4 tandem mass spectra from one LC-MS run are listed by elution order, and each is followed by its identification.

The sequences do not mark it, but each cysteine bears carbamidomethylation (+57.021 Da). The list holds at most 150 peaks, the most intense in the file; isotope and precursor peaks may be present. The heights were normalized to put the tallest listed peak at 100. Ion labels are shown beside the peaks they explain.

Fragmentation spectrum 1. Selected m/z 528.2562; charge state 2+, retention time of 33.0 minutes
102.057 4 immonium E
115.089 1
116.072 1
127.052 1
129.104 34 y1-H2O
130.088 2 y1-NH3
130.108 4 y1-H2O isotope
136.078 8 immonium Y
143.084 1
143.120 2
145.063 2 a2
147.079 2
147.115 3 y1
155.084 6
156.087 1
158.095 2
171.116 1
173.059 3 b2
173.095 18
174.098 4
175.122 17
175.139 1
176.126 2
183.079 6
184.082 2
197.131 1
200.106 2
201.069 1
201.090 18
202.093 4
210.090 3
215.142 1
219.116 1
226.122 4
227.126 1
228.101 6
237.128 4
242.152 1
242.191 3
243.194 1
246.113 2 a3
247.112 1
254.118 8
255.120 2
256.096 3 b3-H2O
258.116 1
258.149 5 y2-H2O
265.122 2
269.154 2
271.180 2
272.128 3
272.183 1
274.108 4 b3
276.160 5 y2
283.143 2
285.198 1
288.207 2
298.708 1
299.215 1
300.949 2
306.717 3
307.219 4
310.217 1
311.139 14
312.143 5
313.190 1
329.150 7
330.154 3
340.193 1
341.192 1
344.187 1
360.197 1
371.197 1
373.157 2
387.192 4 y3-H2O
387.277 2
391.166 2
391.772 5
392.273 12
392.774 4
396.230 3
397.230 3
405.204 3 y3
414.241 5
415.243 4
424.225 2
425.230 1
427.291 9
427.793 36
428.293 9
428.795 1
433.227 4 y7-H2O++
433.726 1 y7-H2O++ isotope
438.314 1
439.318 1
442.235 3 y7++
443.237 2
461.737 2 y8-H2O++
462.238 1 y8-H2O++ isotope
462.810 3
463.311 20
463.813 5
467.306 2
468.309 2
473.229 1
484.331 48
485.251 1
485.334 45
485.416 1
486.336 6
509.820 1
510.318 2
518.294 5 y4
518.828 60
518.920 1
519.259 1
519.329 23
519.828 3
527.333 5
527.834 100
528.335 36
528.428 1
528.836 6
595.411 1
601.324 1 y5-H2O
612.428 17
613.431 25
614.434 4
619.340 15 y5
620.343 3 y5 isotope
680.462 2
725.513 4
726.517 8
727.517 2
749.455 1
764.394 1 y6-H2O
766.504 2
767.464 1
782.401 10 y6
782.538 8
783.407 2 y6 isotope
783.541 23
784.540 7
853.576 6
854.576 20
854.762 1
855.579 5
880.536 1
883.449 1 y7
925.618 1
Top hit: DGTYTLEEK (confidence 90%)
Theoretical neutral mass: 1054.4819 Da; Matched intensity: 14%; Precursor neutral mass: 1054.498 Da; Order not fixed by the main ion series: D1-G2

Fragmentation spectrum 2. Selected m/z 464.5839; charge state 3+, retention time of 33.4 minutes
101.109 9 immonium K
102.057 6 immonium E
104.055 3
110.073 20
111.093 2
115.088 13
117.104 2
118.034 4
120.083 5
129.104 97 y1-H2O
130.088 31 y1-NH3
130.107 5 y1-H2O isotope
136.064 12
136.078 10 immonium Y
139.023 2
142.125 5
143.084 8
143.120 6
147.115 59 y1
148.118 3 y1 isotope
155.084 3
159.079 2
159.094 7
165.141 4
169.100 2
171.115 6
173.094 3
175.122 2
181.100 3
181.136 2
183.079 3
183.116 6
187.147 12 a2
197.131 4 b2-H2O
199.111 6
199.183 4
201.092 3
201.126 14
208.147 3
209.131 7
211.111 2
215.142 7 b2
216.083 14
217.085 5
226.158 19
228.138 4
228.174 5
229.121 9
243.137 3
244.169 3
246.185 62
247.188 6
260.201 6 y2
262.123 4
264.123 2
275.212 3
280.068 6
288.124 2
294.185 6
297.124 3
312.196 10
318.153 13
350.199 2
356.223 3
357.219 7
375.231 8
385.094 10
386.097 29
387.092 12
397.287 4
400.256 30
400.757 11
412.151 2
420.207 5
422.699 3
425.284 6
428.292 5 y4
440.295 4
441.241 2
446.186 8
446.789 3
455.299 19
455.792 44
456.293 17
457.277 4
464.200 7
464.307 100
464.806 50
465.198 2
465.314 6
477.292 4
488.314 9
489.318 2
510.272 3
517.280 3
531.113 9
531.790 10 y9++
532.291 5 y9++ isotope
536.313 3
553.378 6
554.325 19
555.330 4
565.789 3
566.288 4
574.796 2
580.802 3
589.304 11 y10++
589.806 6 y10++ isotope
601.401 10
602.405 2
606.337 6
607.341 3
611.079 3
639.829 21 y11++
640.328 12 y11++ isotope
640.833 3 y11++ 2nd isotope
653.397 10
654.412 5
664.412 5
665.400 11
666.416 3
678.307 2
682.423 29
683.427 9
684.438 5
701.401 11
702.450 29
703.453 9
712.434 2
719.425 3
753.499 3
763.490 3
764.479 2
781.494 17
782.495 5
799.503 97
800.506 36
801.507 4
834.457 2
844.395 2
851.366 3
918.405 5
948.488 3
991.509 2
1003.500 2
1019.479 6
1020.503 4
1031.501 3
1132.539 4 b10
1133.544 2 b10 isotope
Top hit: ITDAYDREPALK (confidence 99%)
Theoretical neutral mass: 1390.7092 Da; Matched intensity: 22%; Precursor neutral mass: 1390.730 Da; Order not fixed by the main ion series: A4-E8, P9-A10
Further peaks fit a co-eluting peptide: KPTLIEVK, 2+, precursor 464.30. Ions: b2 226.158, y2 246.185, y3 375.231, b4 440.295, y4 488.314, b5 553.378, y5 601.401, b6 682.423, y6 702.450, b7 781.494, y7 799.503

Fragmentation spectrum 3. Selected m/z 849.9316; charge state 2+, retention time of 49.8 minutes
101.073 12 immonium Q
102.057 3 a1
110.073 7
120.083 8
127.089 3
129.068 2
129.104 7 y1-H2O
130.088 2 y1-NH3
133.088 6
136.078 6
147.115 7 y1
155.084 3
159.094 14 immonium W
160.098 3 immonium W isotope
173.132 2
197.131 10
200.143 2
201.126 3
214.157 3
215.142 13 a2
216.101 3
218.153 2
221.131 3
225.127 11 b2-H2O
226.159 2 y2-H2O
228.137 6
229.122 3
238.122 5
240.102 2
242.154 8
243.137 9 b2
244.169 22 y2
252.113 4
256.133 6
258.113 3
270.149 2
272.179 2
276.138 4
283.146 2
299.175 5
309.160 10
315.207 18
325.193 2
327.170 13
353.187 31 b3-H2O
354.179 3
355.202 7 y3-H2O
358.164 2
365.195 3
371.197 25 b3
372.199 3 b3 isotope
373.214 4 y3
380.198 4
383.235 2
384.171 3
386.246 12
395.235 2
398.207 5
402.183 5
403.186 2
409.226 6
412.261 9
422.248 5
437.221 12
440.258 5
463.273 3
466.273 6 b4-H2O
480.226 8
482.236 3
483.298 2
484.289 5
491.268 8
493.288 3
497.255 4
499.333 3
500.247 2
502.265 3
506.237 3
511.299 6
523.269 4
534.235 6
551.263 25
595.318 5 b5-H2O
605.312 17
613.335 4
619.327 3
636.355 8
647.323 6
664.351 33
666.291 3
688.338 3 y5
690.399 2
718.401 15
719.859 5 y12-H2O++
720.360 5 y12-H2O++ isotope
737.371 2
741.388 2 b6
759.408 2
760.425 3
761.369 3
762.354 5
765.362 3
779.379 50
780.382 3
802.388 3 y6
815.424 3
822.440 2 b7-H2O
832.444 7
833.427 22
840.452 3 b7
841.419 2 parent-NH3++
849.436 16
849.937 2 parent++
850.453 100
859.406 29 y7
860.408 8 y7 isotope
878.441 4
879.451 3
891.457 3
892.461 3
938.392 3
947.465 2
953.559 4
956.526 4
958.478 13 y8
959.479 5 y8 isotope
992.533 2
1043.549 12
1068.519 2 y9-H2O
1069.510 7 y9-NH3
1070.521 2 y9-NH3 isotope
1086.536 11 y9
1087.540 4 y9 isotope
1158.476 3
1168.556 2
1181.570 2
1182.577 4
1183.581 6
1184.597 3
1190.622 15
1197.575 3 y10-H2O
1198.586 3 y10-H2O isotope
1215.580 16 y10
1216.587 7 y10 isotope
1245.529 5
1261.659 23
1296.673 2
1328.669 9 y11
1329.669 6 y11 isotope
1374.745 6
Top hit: EIQLEQVGNWEEPK (confidence 99%)
Theoretical neutral mass: 1697.8261 Da; Matched intensity: 31%; Precursor neutral mass: 1697.849 Da; Order not fixed by the main ion series: E1-I2, W10-E11

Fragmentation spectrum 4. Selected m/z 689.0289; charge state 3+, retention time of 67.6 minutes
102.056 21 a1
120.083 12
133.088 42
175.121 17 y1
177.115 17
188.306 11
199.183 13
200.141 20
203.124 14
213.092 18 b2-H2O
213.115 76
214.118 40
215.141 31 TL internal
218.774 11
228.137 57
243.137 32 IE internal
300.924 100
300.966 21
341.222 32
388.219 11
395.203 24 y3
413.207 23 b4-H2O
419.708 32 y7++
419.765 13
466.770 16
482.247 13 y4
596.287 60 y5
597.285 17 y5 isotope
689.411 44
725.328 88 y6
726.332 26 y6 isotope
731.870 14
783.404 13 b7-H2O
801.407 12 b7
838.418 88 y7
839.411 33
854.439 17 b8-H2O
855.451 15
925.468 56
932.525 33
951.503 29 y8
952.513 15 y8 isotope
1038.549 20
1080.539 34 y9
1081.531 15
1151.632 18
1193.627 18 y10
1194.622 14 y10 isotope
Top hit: ETVTLQEAIEILENSGYR (confidence 99%)
Theoretical neutral mass: 2064.0375 Da; Matched intensity: 46%; Precursor neutral mass: 2064.065 Da; Order not fixed by the main ion series: E1-E7, G16-Y17

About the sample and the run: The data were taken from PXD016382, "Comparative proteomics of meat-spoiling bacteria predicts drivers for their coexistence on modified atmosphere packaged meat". Sample details: material: bacterial cells; medium: meat simulation medium; time: exponential growth phase. Proteins were subjected to digestion with trypsin. MS/MS on Q Exactive HF-X, fragmentation by HCD.